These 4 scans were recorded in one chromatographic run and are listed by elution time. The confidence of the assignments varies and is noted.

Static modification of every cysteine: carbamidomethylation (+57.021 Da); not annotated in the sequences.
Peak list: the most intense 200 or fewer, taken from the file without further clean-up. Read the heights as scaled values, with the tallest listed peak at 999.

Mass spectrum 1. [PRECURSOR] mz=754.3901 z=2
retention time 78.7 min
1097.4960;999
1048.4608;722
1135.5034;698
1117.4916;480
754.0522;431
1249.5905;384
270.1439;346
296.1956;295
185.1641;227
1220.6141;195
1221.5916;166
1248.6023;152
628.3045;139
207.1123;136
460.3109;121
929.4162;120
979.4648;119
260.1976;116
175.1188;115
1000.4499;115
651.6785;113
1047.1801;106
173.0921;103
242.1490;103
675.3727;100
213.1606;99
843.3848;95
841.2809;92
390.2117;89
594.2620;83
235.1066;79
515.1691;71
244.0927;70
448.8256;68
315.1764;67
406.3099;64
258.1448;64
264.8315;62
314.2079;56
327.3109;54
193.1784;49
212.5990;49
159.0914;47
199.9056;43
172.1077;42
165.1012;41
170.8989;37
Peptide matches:
#1 GGERLDFSADSLLK (leaning)
Peak labels: 260.20 (y2), 460.31 (y4), 244.09 (b3), 628.30 (b6), 1048.46 (b10), 1135.50 (b11), 1248.60 (b12), 1117.49 (b11-H2O), 296.20 (internal-SLL-H2O), 314.21 (internal-SLL)

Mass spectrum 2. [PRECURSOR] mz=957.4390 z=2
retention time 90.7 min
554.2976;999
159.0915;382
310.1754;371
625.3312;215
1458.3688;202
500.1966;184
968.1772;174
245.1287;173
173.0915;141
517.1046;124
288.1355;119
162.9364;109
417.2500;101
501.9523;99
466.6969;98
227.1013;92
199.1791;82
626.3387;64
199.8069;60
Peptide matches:
#1 TATWCGPCQNIAPFYK (fairly confident)
Elemental formula: C86H124N22O24S2; Precursor error: +1.8 ppm; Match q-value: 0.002; Stretches of unproven order: T1-A2, T3-I11, P13-F14, Y15-K16
Peak labels: 310.18 (y2), 554.30 (y4), 625.33 (y5), 173.09 (b2), 245.13 (internal-PF), 288.14 (internal-TW), 159.09 (imm. W), 626.34 (y5 M+1)

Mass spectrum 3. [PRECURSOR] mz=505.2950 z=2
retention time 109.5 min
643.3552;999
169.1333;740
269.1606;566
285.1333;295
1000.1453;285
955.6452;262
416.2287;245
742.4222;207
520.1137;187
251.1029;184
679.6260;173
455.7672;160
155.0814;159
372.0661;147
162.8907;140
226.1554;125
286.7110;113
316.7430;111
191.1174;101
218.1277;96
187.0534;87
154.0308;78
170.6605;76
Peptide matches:
#1 LGPVGGIFHL (fairly confident)
Elemental formula: C49H76N12O11; Precursor error: -0.2 ppm; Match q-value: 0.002; Stretches of unproven order: L1-P3, G5-I7, H9-L10
Peak labels: 269.16 (y2), 416.23 (y3), 643.36 (y6), 742.42 (y7)

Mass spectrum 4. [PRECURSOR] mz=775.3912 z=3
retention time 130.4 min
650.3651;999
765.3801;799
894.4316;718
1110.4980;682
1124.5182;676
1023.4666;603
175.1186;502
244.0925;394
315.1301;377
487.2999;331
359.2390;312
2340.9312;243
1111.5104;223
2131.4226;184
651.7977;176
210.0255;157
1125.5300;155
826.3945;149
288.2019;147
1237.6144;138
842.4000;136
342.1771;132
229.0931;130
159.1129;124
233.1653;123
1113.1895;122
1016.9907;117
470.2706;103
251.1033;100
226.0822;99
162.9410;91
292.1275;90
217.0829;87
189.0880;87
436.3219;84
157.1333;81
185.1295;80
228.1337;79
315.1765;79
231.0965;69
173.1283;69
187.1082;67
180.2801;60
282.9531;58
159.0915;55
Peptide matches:
#1 AVNEALNNLFITEEDYQALR with an M+1 precursor (confident)
Elemental formula: C102H159N27O35; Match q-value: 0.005; Stretches of unproven order: A1-N8, L9-F10
Peak labels: 175.12 (y1), 288.20 (y2), 359.24 (y3), 487.30 (y4), 650.37 (y5), 765.38 (y6), 894.43 (y7), 1023.47 (y8), 1124.52 (y9), 1237.61 (y10), 826.39 (b8), 470.27 (y4-NH3), 157.13 (internal-AL-CO), 185.13 (internal-AL), 226.08 (internal-NE-H2O), 228.13 (internal-LN), 229.09 (internal-NN), 231.10 (internal-TE), 244.09 (internal-NE), 292.13 (internal-YQ), 315.13 (internal-NEA), 342.18 (internal-LNN), 1125.53 (y9 M+1)

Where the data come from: Tissue lysis, acetone precipitation, reduction and alkylation, trypsin digestion, ZipTip C18 cleanup; nano-LC on a 50 cm PepMap C18 column with a Q Exactive, data-dependent top-10 HCD, label-free quantification. Conditions of this sample: organism: Carassius carassius. The digest was prepared with trypsin. Mass spectrometer: Q Exactive.